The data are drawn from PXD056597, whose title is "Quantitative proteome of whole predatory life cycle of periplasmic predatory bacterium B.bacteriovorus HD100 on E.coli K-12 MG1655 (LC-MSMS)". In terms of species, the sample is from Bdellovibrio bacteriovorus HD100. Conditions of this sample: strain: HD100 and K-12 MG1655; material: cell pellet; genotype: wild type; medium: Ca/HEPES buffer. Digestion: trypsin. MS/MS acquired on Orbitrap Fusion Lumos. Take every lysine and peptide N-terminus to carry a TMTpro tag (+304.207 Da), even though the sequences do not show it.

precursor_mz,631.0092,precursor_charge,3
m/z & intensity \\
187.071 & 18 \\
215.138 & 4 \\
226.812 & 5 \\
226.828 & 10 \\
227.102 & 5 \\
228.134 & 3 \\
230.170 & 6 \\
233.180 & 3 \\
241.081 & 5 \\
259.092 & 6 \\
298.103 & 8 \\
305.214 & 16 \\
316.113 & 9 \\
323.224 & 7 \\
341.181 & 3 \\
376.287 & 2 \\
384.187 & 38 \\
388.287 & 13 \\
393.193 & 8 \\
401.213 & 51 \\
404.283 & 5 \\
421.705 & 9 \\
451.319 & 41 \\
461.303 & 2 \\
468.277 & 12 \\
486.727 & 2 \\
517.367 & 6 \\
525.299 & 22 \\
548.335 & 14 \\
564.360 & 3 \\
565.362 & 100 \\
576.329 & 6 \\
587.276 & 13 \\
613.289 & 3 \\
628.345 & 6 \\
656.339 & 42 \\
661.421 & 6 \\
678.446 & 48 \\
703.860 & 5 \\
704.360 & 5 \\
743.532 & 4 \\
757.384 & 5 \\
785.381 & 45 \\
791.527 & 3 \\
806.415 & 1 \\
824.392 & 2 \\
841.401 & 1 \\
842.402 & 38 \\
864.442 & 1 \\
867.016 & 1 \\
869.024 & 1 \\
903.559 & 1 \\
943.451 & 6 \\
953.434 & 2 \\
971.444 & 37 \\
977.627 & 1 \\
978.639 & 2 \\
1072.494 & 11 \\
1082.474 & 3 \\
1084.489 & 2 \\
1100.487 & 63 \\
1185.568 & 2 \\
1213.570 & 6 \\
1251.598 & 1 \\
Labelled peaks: [(187.071, "int. EG"), (228.134, "int. LN"), (241.081, "int. EE-H2O"), (259.092, "int. EE"), (298.103, "int. EGE-H2O"), (305.214, "cleaved tag"), (316.113, "int. EGE"), (451.319, "y1"), (468.277, "b1"), (525.299, "b2"), (548.335, "y2-NH3"), (565.362, "y2"), (628.345, "a3"), (656.339, "b3"), (661.421, "y3-NH3"), (678.446, "y3"), (703.860, "y10-NH3++"), (704.360, "y10-NH3++ iso1"), (757.384, "a4"), (785.381, "b4"), (791.527, "y4"), (824.392, "b5-H2O"), (842.402, "b5"), (943.451, "a6"), (953.434, "b6-H2O"), (971.444, "b6"), (1072.494, "a7"), (1082.474, "b7-H2O"), (1100.487, "b7"), (1185.568, "a8"), (1213.570, "b8")]
Shortlist:
1) YGMEGEEILNK	0.99
Mods: only the fixed ones; Chemical formula: C71[13C]14H137N15[15N]4O26S; Calculated monoisotopic mass: 1890.0054 Da; Mass error: +0.2 ppm; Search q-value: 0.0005; Protein: Glycerol-3-phosphate dehydrogenase (glpD, Q6MR87); Protein positions: 449-459; Order not shown by the fragments: none